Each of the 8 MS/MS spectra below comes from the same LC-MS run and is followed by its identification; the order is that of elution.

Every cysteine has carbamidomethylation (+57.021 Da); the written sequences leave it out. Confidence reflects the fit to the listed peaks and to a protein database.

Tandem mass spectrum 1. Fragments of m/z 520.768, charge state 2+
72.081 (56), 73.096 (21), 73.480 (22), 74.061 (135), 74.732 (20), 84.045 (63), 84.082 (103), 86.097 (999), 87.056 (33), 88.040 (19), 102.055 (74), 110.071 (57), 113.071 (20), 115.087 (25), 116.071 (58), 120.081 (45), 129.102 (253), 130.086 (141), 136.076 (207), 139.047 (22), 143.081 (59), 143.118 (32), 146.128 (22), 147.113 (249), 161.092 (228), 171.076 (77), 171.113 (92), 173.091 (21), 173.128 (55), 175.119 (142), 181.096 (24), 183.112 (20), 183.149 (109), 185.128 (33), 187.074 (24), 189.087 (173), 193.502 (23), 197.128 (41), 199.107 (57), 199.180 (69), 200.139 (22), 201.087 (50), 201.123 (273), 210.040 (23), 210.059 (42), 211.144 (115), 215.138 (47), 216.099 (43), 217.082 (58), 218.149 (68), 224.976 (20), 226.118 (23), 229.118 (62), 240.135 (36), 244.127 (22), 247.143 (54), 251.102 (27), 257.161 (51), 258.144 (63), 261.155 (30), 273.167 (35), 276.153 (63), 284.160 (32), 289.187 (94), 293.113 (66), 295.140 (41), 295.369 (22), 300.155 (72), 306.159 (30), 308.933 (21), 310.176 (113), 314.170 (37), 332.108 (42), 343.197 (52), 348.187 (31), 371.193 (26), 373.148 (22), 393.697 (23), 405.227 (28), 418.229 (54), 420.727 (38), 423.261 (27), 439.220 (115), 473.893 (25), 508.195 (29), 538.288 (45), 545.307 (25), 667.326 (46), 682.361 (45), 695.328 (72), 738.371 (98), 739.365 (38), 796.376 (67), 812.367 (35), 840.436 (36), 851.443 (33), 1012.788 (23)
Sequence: TSLAEVYEK selected as M+1
Conf.: very likely
Theoretical neutral mass: 1038.5233 Da
Precursor neutral mass: 1039.521 Da (M+1 peak)
Residues whose order the peaks leave open: T1-S2
Identified fragments: 86.097 -> immonium L/I, 201.123 -> internal-SL, 129.102 -> y(1)-H2O, 147.113 -> y(1), 161.092 -> a(2), 136.076 -> immonium Y, 189.087 -> b(2), 130.086 -> y(1)-NH3, 74.061 -> a(1), 439.220 -> y(3), 84.082 -> immonium K-NH3, 738.371 -> y(6), 171.076 -> b(2)-H2O, 102.055 -> immonium E, 300.155 -> internal-AEV, 293.113 -> internal-YE, 276.153 -> y(2), 258.144 -> y(2)-H2O, 84.045 -> immonium E-H2O, 229.118 -> internal-EV, 72.081 -> immonium V, 173.128 -> internal-SL-CO, 201.087 -> internal-AE, 667.326 -> y(5), 538.288 -> y(4), 314.170 -> internal-LAE, 851.443 -> y(7), 185.128 -> internal-LA, 284.160 -> b(3)-H2O, 173.091 -> internal-AE-CO, 183.112 -> internal-SL-H2O

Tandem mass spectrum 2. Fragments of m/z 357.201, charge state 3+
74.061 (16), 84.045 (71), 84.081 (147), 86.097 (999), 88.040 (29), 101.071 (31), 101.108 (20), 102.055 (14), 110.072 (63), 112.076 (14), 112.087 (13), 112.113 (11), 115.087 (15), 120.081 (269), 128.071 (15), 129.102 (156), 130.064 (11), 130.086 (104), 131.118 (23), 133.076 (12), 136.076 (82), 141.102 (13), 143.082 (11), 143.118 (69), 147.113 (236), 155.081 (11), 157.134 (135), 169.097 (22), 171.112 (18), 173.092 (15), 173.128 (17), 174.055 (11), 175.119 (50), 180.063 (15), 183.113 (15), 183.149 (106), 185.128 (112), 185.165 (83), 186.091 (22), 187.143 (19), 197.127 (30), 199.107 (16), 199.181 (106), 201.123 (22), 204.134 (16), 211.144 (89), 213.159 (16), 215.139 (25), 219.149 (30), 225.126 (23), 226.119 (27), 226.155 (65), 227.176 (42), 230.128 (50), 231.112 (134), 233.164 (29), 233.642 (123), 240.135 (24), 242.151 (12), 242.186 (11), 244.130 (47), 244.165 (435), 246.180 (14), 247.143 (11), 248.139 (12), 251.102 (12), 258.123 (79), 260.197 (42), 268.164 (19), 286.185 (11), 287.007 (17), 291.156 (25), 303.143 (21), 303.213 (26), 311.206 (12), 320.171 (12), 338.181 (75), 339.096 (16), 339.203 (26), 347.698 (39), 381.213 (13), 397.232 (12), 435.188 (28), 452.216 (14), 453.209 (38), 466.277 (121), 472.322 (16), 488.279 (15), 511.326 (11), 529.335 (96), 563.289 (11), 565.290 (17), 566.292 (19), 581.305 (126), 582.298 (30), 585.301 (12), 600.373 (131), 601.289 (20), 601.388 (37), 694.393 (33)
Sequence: QFVIDYRK selected as M+1
Conf.: near certain
Theoretical neutral mass: 1067.5764 Da
Precursor neutral mass: 1068.581 Da (M+1 peak)
Residues whose order the peaks leave open: Q1-F2
Identified fragments: 86.097 -> immonium L/I, 120.081 -> immonium F, 147.113 -> y(1), 129.102 -> y(1)-H2O, 84.081 -> immonium K-NH3, 581.305 -> y(4), 233.642 -> y(3)^2, 466.277 -> y(3), 130.086 -> y(1)-NH3, 185.165 -> internal-VI-CO, 136.076 -> immonium Y, 258.123 -> b(2)-H2O, 84.045 -> immonium Q-NH3, 347.698 -> y(5)^2, 694.393 -> y(5), 101.071 -> a(1), 219.149 -> internal-FV-CO, 88.040 -> immonium D, 303.213 -> y(2), 291.156 -> y(4)^2, 225.126 -> y(3)-NH3^2, 101.108 -> immonium K, 74.061 -> y(1)^2, 213.159 -> internal-VI, 112.087 -> immonium R-NH3, 585.301 -> b(5)-H2O, 248.139 -> a(2), 397.232 -> y(6)^2, 320.171 -> internal-YR, 563.289 -> y(4)-H2O, 247.143 -> internal-FV, 286.185 -> y(2)-NH3

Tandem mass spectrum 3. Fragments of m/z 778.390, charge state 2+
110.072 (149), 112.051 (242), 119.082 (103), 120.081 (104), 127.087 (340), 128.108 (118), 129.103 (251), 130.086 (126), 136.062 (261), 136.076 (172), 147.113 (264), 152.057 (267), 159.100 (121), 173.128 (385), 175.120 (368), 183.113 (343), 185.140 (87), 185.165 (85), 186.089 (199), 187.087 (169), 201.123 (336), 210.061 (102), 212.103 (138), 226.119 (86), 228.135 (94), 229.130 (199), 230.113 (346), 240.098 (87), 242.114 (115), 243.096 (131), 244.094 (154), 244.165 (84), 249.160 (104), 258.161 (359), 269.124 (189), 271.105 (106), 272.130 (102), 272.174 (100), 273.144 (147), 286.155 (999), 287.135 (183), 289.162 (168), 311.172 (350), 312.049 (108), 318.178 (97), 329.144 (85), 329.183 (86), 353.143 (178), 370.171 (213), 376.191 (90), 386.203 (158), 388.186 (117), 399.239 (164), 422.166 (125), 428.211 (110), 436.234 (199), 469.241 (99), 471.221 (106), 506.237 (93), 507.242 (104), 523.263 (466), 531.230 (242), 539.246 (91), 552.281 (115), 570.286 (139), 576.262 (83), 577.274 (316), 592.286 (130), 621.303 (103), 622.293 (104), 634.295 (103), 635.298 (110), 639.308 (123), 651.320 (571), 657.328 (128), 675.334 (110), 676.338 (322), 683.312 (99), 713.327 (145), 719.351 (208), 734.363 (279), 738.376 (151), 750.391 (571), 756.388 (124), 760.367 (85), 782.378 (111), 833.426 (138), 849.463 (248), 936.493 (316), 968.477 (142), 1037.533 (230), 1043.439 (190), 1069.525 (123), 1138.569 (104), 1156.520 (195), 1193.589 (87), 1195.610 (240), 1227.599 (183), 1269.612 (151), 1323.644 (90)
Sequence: VWIISQDHQDADK selected as M+1
Conf.: very likely
Theoretical neutral mass: 1553.7474 Da
Precursor neutral mass: 1554.765 Da (M+1 peak)
Residues whose order the peaks leave open: V1-W2, S5-D7, Q9-D12
Identified fragments: 286.155 -> b(2), 258.161 -> a(2), 147.113 -> y(1), 129.103 -> y(1)-H2O, 1156.520 -> y(10), 1043.439 -> y(9), 399.239 -> b(3), 1269.612 -> y(11), 110.072 -> immonium H, 713.327 -> y(6), 130.086 -> y(1)-NH3, 576.262 -> y(5)

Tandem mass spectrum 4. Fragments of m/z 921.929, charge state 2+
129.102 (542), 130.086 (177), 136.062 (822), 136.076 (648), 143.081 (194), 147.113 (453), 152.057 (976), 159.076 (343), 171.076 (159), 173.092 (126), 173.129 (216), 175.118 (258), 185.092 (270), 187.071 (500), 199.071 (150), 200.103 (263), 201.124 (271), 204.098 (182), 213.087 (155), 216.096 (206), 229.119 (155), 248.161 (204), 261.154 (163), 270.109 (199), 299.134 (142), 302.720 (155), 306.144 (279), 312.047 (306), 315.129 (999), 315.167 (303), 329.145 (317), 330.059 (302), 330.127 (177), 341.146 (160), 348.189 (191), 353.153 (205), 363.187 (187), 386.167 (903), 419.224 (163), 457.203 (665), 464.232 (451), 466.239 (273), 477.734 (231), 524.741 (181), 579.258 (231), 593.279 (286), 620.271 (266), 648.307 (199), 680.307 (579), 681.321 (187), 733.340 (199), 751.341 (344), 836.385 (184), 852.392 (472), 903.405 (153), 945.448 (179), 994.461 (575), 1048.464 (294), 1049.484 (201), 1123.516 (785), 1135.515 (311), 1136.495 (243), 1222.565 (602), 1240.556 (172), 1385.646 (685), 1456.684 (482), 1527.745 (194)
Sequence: DAQAAYVEAATASETSEK selected as M+1
Conf.: near certain
Theoretical neutral mass: 1840.8327 Da
Precursor neutral mass: 1841.843 Da (M+1 peak)
Residues whose order the peaks leave open: D1-A2, S16-E17
Identified fragments: 315.129 -> b(3), 386.167 -> b(4), 1123.516 -> y(11), 1385.646 -> y(13), 457.203 -> b(5), 136.076 -> immonium Y, 1222.565 -> y(12), 680.307 -> y(6), 994.461 -> y(10), 129.102 -> y(1)-H2O, 187.071 -> b(2), 1456.684 -> y(14), 852.392 -> y(8), 147.113 -> y(1), 464.232 -> y(4), 751.341 -> y(7), 159.076 -> a(2), 315.167 -> internal-AATA, 593.279 -> y(5), 306.144 -> internal-AAY, 201.124 -> internal-VE-CO, 620.271 -> b(6), 200.103 -> internal-AQ, 733.340 -> y(7)-H2O, 143.081 -> internal-AA, 1527.745 -> y(15), 363.187 -> y(3), 130.086 -> y(1)-NH3, 229.119 -> internal-VE, 173.092 -> internal-AT

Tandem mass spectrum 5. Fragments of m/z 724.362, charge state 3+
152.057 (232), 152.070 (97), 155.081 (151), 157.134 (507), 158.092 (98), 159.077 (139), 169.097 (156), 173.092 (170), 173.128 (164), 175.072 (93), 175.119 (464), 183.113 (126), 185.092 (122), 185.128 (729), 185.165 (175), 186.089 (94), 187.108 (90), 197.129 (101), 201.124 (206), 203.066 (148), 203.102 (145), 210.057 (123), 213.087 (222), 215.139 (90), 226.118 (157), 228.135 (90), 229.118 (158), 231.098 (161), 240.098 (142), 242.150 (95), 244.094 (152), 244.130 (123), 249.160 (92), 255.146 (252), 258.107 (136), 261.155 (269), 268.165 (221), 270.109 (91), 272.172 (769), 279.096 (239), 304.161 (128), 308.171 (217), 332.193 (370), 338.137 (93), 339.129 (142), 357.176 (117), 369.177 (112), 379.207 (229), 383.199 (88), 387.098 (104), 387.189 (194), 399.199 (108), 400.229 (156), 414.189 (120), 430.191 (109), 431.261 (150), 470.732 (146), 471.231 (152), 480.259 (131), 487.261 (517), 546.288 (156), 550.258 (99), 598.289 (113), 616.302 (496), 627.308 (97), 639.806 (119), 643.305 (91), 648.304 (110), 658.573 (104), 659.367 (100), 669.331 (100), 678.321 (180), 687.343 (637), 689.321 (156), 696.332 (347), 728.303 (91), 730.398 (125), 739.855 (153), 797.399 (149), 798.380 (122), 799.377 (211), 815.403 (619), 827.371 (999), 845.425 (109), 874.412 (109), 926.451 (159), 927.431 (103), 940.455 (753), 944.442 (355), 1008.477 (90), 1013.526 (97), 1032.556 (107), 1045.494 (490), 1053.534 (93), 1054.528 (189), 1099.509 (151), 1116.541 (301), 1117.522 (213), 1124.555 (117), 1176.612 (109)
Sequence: VAHATSEMILATEQAESQPR selected as M+2
Conf.: near certain
Theoretical neutral mass: 2168.0532 Da
Precursor neutral mass: 2170.064 Da (M+2 peak)
Residues whose order the peaks leave open: V1-H3, S6-E7
Identified fragments: 827.371 -> b(8), 272.172 -> y(2), 940.455 -> b(9), 185.128 -> internal-LA, 687.343 -> y(6), 815.403 -> y(7), 487.261 -> y(4), 157.134 -> internal-LA-CO, 616.302 -> y(5), 1045.494 -> y(9), 175.119 -> y(1), 944.442 -> y(8), 696.332 -> b(7), 1116.541 -> y(10), 255.146 -> y(2)-NH3, 379.207 -> b(4), 213.087 -> internal-TE-H2O, 308.171 -> b(3), 799.377 -> a(8), 1054.528 -> b(10) iso1, 678.321 -> b(7)-H2O, 173.092 -> internal-AT, 231.098 -> internal-TE, 226.118 -> internal-QP, 400.229 -> y(3), 471.231 -> b(9)^2 iso1, 155.081 -> internal-AT-H2O, 1099.509 -> y(10)-NH3, 797.399 -> y(7)-H2O, 470.732 -> b(9)^2, 203.102 -> internal-TE-CO, 240.098 -> internal-EQ-H2O, 258.107 -> internal-EQ, 480.259 -> b(5), 244.130 -> y(4)^2, 798.380 -> y(7)-NH3, 414.189 -> b(8)^2, 598.289 -> y(5)-H2O, 430.191 -> internal-ATEQ, 399.199 -> y(7)-H2O^2, 927.431 -> y(8)-NH3, 669.331 -> y(6)-H2O, 550.258 -> y(10)-NH3^2, 158.092 -> y(1)-NH3, 1053.534 -> b(10), 383.199 -> y(3)-NH3

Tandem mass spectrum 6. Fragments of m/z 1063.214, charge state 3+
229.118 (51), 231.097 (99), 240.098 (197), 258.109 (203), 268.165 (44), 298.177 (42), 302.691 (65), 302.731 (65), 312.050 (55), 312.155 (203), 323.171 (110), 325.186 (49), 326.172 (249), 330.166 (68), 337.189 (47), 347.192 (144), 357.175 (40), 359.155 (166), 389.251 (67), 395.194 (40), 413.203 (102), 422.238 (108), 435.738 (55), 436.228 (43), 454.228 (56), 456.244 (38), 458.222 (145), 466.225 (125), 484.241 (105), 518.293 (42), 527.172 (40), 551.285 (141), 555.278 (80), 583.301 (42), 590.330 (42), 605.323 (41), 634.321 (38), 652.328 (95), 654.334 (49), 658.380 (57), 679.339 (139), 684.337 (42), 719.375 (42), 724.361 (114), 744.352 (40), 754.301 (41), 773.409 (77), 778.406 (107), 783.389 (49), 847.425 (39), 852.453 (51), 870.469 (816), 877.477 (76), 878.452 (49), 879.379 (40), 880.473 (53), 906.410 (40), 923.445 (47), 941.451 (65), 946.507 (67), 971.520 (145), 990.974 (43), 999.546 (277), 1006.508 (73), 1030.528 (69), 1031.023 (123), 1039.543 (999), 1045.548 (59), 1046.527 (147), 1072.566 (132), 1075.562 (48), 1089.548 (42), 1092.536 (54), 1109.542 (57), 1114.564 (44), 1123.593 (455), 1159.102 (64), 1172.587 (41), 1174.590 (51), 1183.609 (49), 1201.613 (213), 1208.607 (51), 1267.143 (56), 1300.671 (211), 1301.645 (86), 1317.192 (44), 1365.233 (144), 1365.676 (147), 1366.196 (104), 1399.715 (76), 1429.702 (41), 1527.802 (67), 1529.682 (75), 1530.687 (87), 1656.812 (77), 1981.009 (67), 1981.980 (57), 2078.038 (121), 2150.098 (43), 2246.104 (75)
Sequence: VTEQPVESAPAPPQVEQVVETTPPASENKK selected as M+1
Conf.: near certain
Theoretical neutral mass: 3185.6092 Da
Precursor neutral mass: 3186.620 Da (M+1 peak)
Residues whose order the peaks leave open: V1-E3, P10-A11, P13-Q14, P24-A25, N28-K30
Identified fragments: 1039.543 -> y(19)^2, 870.469 -> y(8), 1123.593 -> y(21)^2, 326.172 -> internal-PVE, 1201.613 -> y(11), 1300.671 -> y(12), 258.109 -> internal-EQ, 312.155 -> b(3)-H2O, 240.098 -> internal-EQ-H2O, 359.155 -> internal-TEQ, 458.222 -> b(4), 971.520 -> y(9), 551.285 -> internal-PPQVE, 679.339 -> internal-PPQVEQ, 1072.566 -> y(10), 1031.023 -> y(19)-NH3^2, 2078.038 -> y(19), 323.171 -> internal-PPQ, 422.238 -> internal-PPQV, 484.241 -> internal-PVESA, 413.203 -> internal-PVES, 231.097 -> internal-TE, 555.278 -> b(5), 1656.812 -> y(15), 773.409 -> y(7), 1399.715 -> y(13), 1030.528 -> y(19)-H2O^2, 330.166 -> b(3), 389.251 -> y(3), 1981.009 -> y(18), 1527.802 -> y(14), 941.451 -> b(9), 1159.102 -> y(22)^2, 1109.542 -> b(11), 454.228 -> internal-EQPV, 1267.143 -> y(24)^2, 435.738 -> y(8)^2, 1092.536 -> b(11)-NH3, 229.118 -> internal-VE, 852.453 -> y(8)-H2O, 1183.609 -> y(11)-H2O, 325.186 -> internal-QPV, 878.452 -> y(16)^2, 783.389 -> b(7), 654.334 -> b(6), 923.445 -> b(9)-H2O, 337.189 -> internal-APAP, 1114.564 -> y(21)-H2O^2, 590.330 -> internal-PAPPQV, 518.293 -> y(4), 605.323 -> y(5), 357.175 -> internal-QVE, 456.244 -> internal-VEQV

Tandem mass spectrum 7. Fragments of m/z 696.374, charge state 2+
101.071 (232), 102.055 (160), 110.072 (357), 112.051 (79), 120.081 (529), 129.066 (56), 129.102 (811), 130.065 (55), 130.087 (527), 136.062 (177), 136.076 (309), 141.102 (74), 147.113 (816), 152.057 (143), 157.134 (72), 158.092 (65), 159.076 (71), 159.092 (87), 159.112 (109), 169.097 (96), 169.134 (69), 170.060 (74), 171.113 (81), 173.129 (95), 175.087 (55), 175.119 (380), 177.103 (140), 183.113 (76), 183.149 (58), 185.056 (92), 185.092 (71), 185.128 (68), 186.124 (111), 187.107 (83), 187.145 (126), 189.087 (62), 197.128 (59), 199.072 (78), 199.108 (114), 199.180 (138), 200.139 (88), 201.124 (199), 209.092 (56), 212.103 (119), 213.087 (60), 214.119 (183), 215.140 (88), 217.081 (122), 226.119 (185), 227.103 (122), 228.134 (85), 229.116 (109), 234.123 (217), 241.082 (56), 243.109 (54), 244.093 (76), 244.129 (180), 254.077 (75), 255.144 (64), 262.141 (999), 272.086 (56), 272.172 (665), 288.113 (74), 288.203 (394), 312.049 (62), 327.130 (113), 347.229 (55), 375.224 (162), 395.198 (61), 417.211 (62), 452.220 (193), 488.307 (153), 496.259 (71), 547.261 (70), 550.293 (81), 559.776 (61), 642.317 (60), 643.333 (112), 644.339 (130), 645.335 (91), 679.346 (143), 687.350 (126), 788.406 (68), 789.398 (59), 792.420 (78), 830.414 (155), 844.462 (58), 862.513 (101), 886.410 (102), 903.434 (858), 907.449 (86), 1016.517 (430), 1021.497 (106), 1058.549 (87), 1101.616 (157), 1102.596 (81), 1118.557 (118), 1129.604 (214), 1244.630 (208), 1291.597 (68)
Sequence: NFERLQDLIDK selected as M+1
Conf.: near certain
Theoretical neutral mass: 1389.7252 Da
Precursor neutral mass: 1390.733 Da (M+1 peak)
Residues whose order the peaks leave open: N1-R4, L5-Q6
Identified fragments: 262.141 -> y(2), 903.434 -> b(7), 147.113 -> y(1), 129.102 -> y(1)-H2O, 120.081 -> immonium F, 130.087 -> y(1)-NH3, 1016.517 -> b(8), 101.071 -> immonium Q, 234.123 -> a(2), 1129.604 -> b(9), 1244.630 -> b(10), 452.220 -> b(7)^2, 244.129 -> y(2)-H2O, 375.224 -> y(3), 102.055 -> immonium E, 488.307 -> y(4), 687.350 -> precursor-NH3^2, 886.410 -> b(7)-NH3, 547.261 -> b(4), 788.406 -> b(6)

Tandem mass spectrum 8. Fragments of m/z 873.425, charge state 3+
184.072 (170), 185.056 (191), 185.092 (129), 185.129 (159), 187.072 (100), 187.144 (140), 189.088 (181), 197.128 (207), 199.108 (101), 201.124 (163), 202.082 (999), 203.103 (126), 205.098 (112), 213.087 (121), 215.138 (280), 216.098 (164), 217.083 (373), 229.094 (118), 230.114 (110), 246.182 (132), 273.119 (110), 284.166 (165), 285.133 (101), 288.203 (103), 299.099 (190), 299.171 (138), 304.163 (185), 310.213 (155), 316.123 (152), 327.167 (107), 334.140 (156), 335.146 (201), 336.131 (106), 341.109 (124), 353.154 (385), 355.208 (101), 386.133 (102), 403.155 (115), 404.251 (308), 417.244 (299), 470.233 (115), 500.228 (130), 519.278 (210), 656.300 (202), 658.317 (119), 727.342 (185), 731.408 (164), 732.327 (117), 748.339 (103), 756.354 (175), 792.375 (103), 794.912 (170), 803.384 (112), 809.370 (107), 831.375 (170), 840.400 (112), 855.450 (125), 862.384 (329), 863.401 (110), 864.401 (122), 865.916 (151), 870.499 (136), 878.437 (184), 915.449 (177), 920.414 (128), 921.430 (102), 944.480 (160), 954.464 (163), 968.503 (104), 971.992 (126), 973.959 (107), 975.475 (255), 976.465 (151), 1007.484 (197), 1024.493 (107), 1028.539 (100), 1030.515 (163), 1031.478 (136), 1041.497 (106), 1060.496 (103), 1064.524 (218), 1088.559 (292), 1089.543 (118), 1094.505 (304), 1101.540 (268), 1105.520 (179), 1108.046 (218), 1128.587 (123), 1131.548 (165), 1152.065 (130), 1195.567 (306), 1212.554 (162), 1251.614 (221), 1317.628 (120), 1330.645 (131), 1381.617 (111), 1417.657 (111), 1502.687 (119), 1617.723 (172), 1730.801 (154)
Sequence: SNNSSGGALVLDNHYLINNDDGTVK selected as M+1
Conf.: near certain
Theoretical neutral mass: 2616.2416 Da
Precursor neutral mass: 2617.253 Da (M+1 peak)
Residues whose order the peaks leave open: S1-N2, G6-A8, N13-H14, N19-D20, G22-T23, V24-K25
Identified fragments: 202.082 -> b(2), 862.384 -> y(8), 404.251 -> y(4), 1088.559 -> y(10), 975.475 -> y(9), 1251.614 -> y(11), 1064.524 -> y(20)^2, 1108.046 -> y(21)^2, 519.278 -> y(5), 185.056 -> b(2)-NH3, 299.099 -> b(3)-NH3, 878.437 -> b(17)^2, 915.449 -> y(16)^2, 756.354 -> b(15)-H2O^2, 1617.723 -> y(14), 184.072 -> b(2)-H2O, 1212.554 -> b(13)-NH3, 1730.801 -> y(15), 316.123 -> b(3), 865.916 -> y(15)^2, 299.171 -> internal-GGAL, 246.182 -> y(2), 971.992 -> y(17)^2, 1502.687 -> y(13), 403.155 -> b(4), 273.119 -> internal-SGGA, 809.370 -> y(14)^2, 1041.497 -> b(20)-NH3^2, 748.339 -> y(7), 386.133 -> b(4)-NH3

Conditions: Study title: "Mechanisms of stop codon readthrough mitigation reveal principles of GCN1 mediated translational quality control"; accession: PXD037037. The study covers Caenorhabditis elegans and Homo sapiens. Digestion was done with trypsin. The measurements used Q Exactive HF as the mass spectrometer and HCD for fragmentation.